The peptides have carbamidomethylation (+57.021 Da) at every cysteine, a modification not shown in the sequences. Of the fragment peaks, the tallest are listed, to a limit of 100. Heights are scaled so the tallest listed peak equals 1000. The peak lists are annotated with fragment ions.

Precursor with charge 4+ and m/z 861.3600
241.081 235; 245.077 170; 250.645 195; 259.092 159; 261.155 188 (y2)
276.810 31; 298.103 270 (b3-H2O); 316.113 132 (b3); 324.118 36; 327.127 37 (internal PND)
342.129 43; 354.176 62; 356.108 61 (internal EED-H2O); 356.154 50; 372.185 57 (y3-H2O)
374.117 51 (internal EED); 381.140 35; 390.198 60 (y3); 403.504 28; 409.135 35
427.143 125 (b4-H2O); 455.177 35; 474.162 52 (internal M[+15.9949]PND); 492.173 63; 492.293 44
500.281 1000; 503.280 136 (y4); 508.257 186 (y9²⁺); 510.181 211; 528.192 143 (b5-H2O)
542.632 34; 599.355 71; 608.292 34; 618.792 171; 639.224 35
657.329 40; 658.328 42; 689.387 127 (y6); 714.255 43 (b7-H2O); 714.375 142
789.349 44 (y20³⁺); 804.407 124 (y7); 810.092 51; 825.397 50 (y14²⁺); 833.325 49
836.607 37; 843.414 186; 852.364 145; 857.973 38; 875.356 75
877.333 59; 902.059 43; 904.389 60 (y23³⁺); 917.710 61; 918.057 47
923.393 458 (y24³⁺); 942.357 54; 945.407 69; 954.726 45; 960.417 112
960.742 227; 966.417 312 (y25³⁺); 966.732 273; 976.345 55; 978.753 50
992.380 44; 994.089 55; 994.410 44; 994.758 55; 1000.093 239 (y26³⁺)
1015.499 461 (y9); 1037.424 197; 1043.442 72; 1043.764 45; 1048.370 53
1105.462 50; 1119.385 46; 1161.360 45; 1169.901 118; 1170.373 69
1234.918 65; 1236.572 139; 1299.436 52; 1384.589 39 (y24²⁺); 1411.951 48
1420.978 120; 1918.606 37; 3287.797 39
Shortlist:
#1 EGEETEGSEEDDKENDKTEEM[+15.9949]PNDSVLENK, probability 0.90
Calculated mass: 3441.4009 Da

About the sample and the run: Sample species: Homo sapiens. Sample details: material: cultured cells; medium: RPMI 1640 with 10% fetal calf serum. Peptides were generated by digestion with trypsin. For these spectra the fragmentation method was HCD.